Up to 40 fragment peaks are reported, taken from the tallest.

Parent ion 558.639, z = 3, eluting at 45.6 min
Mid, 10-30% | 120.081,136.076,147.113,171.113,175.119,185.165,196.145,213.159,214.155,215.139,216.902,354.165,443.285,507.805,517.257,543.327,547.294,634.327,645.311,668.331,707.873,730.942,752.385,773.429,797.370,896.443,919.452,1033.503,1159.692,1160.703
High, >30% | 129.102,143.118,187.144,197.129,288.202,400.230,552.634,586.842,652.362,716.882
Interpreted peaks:
* 175.119 = y1 +R
* 288.202 = y2 +L
* 443.285 = y7++
* 507.805 = y8++ +E
* 543.327 = y9++ +A
* 586.842 = y10++ +S
* 652.362 = y11++ +M
* 716.882 = y12++ +E
* 773.429 = y13++ +L
* 707.873 = y12-H2O++
* 354.165 = b3-NH3
* 214.155 = a2
* 552.634 = p-H2O+++
Leading candidate: QLEMSAEAERLKLR
Probability: 99%
Runners-up: -
Modified residues: none; Formula: C70H124N22O23S; Backbone bonds with an ion: 9 of 13; Protein's organism: Mus musculus; Observed mass: 1672.895 Da; Stretches of unproven order: A8-K12

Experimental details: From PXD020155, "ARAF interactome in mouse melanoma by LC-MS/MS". Sample source (organism): Mus musculus. Sample details: strain: NRAS-mutated mouse melanoma cells; material: cultured melanoma cells; medium: HAM F-12 with 10% fetal bovine serum; extract: anti-ARAF immunoprecipitation, on-bead tryptic digest. Protease: trypsin. MS/MS on Q Exactive HF-X, fragmentation by HCD.